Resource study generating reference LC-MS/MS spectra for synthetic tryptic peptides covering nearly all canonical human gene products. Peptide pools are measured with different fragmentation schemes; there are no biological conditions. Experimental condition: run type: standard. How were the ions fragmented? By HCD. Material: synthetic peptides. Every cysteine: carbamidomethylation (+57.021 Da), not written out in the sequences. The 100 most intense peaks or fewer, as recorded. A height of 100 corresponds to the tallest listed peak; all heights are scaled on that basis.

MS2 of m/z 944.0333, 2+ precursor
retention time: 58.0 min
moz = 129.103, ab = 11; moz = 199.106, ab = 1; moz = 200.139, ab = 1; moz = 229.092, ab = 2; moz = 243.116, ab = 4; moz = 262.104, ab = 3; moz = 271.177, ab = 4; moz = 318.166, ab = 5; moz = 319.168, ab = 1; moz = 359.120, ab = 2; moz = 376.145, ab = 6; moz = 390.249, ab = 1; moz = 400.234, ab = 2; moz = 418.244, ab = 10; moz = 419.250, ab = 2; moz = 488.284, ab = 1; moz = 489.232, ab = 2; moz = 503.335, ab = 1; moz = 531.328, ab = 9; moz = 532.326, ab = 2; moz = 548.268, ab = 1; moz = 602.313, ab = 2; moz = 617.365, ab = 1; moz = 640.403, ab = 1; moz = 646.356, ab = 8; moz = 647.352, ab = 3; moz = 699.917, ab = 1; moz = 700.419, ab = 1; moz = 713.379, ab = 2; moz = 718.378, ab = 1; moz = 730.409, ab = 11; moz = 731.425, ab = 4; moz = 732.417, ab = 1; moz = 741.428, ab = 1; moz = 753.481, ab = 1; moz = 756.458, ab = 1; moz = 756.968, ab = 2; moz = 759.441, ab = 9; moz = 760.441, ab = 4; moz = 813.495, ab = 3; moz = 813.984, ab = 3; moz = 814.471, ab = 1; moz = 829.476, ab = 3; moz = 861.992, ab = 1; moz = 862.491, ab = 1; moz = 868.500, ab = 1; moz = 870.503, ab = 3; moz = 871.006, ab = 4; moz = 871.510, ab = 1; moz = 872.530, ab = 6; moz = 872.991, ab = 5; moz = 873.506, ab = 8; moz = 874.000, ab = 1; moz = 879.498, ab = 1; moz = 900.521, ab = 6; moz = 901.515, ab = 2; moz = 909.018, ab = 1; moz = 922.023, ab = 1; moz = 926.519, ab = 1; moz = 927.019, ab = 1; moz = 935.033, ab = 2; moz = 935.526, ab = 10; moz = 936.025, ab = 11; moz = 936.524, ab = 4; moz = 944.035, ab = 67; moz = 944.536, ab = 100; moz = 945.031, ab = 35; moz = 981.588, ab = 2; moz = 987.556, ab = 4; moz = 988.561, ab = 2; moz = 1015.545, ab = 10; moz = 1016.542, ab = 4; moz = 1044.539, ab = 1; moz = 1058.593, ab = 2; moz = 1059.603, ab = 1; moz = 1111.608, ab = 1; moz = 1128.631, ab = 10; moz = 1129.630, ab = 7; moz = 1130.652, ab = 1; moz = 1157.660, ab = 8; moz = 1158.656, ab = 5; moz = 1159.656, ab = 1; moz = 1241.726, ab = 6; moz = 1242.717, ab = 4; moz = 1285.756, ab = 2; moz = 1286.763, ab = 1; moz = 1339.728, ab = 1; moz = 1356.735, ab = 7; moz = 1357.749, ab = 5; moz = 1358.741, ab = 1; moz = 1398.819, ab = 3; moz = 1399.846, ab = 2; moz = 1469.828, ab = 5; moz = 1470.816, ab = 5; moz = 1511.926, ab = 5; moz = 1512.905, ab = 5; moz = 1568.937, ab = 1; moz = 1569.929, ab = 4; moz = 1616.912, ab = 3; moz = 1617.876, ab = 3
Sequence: AAKFLDIIDAVKLLNNE
Estimated probability: 0.99
Modifications: none; Theoretical neutral mass: 1886.0513 Da; Precursor neutral mass: 1886.052 Da; Residues the ladder does not order: none
Assignments: y2 +NE = 262.104 | y3 +N = 376.145 | y4 +L = 489.232 | y5 +L = 602.313 | y6 +K = 730.409 | y7 +V = 829.476 | y8 +A = 900.521 | y9 +D = 1015.545 | y10 +I = 1128.631 | y11 +I = 1241.726 | y12 +D = 1356.735 | y13 +L = 1469.828 | y14 +F = 1616.912 | y15++ +K = 872.991 | b3 +AAK = 271.177 | b4 +F = 418.244 | b5 +L = 531.328 | b6 +D = 646.356 | b7 +I = 759.441 | b8 +I = 872.530 | b9 +D = 987.556 | b10 +A = 1058.593 | b11 +V = 1157.660 | b12 +K = 1285.756 | b13 +L = 1398.819 | b13++ = 699.917 | b14 +L = 1511.926 | b14++ = 756.458 | b15++ +N = 813.495 | b16++ +N = 870.503 | y3-NH3 = 359.120 | y6-NH3 = 713.379 | y10-NH3 = 1111.608 | y12-NH3 = 1339.728 | b4-H2O = 400.234 | b7-H2O = 741.428 | b16-NH3++ = 861.992 | a4 = 390.249 | a5 = 503.335 | p-H2O++ = 935.033 | p-NH3++ = 935.526 | p++ = 944.035 | internal AK = 200.139 | internal NN = 229.092 | b4 isotope = 419.250 | b13++ isotope = 700.419 | b7 isotope = 760.441 | b16-NH3++ isotope = 862.491 | b16++ isotope = 871.006 | b16++ 2nd isotope = 871.510 | p-NH3++ isotope = 936.025 | p-NH3++ 2nd isotope = 936.524 | p++ isotope = 944.536 | p++ 2nd isotope = 945.031 | b9 isotope = 988.561 | y9 isotope = 1016.542 | b10 isotope = 1059.603 | y10 isotope = 1129.630 | b11 isotope = 1158.656 | b11 2nd isotope = 1159.656 | b12 isotope = 1286.763 | y12 isotope = 1357.749 | y12 2nd isotope = 1358.741